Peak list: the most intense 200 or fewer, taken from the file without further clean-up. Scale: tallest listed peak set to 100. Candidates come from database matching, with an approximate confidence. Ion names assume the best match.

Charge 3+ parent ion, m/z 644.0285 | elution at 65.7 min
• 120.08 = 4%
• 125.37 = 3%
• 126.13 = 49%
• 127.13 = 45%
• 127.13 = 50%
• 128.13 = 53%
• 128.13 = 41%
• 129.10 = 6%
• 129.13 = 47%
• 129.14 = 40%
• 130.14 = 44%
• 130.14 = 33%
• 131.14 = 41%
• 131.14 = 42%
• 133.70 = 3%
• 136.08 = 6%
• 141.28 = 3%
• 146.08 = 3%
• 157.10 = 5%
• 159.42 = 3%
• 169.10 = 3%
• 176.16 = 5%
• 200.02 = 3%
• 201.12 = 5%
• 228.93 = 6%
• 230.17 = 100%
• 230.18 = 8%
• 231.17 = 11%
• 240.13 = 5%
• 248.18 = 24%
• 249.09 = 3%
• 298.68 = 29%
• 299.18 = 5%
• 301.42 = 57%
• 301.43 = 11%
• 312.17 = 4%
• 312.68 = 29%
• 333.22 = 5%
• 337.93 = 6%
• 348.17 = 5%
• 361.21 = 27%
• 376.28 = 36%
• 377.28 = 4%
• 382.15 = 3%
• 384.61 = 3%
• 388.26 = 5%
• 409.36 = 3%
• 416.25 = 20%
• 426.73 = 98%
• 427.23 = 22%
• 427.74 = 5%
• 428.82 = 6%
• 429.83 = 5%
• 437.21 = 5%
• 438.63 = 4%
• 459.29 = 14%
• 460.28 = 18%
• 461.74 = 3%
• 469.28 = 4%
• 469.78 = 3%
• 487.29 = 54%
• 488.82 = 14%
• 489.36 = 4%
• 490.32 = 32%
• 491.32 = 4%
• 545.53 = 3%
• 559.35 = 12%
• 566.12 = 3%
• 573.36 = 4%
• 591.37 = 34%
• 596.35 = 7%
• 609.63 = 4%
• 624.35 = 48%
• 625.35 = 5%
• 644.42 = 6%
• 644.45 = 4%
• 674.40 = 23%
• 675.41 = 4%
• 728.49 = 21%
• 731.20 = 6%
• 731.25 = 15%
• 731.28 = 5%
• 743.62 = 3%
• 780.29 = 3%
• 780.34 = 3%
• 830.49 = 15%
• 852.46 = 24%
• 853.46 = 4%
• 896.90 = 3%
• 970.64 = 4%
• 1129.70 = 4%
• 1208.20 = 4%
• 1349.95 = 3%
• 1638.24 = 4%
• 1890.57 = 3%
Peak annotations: 376.28 y1 +K[TMT6plex]; 490.32 y2 +N; 591.37 y3 +T; 416.25 b1 +[TMT6plex]-W; 487.29 b2 +A; 624.35 b3 +H; 312.68 b3²⁺; 852.46 b5 +LD; 426.73 b5²⁺; 573.36 y3-H2O; 674.40 y4-CH4SO; 830.49 y6-CH4SO; 469.28 b2-H2O; 388.26 a1; 459.29 a2; 596.35 a3; 129.10 int. GV-CO; 157.10 int. GV; 249.09 int. M[Oxidation]T; 437.21 int. AHLD; 230.17 intact tag; 126.13 reporter; 127.13 reporter; 127.13 reporter; 128.13 reporter; 128.13 reporter; 129.13 reporter; 129.14 reporter; 130.14 reporter; 130.14 reporter; 131.14 reporter; 131.14 reporter; 231.17 intact tag iso1; 377.28 y1 iso1; 427.23 b5²⁺ iso1; 427.74 b5²⁺ iso2; 491.32 y2 iso1; 625.35 b3 iso1; 675.41 y4-CH4SO iso1; 853.46 b5 iso1
Hits:
- [TMT6plex]-WAHLDIAGVM[Oxidation]TNK[TMT6plex], probability 0.99
Mods: a TMT 6/10/11-plex tag on the N-terminus, oxidation on M10 and a TMT 6/10/11-plex tag on K13
Elemental formula: C81[13C]8H142N20[15N]2O23S
Calculated monoisotopic mass: 1929.0548 Da
Error: +4.6 ppm
Explained intensity: 73%
Cleavages seen: 7 of 12
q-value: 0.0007
Source protein: Cytosol aminopeptidase (Lap3, Q9CPY7)
Taxon: Mus musculus
Stretches of unproven order: L4-D5, I6-M10

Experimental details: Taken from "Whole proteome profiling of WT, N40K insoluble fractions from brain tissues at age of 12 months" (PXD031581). The biological material was derived from Mus musculus. Recorded for this sample: run type: fraction series; material: hippocampus; time: 12 months of age; extract: RIPA-insoluble fraction (8 M urea, 2% SDS); tmt mix: wild type and N40K transgenic; fraction: 34. Cleaved with trypsin. Spectra were recorded on Q Exactive HF using HCD fragmentation.